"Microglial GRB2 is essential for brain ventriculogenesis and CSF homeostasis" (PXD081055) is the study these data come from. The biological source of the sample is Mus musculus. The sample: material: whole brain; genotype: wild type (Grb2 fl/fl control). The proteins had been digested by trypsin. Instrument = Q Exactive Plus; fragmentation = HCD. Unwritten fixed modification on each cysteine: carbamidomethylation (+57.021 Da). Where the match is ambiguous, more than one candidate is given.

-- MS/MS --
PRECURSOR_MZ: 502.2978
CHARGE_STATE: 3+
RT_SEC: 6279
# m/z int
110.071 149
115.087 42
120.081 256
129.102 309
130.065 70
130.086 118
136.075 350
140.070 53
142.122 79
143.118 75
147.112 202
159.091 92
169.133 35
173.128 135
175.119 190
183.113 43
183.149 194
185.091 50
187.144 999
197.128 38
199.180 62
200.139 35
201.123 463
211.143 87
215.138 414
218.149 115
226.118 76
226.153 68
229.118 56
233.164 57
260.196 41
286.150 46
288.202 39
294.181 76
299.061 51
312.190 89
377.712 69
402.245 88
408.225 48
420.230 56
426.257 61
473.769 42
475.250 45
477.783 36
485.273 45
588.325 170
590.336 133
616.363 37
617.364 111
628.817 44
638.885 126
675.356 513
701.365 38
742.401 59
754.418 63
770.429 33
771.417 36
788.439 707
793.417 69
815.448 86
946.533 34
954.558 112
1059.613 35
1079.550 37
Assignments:
147.112: y1 +K
218.149: y2 +A
616.363: y6
954.558: y9 +PQL
477.783: y9^2
638.885: y12^2 +PPK
426.257: y12^3
229.118: b2 +DL
946.533: b9
473.769: b9^2
129.102: y1-H2O
130.086: y1-NH3
200.139: y2-H2O
201.123: a2
Proposed peptides:
#1 DLPPKPQLGDLLAK [very likely, 90%]
Mods: none | Chemical formula: C69H117N17O20 | Monoisotopic mass: 1503.8661 Da | Explained intensity: 21% | Cleavages seen: 6 of 13 | Protein match: Arf-GAP with SH3 domain, ANK repeat and PH domain-containing protein 1 (Asap1, Q9QWY8) | Protein positions: 1006-1019 | Organism: Mus musculus | Neutral mass: 1503.872 Da | Stretches of unproven order: D1-L2, P3-K5, P6-L8, D10-L12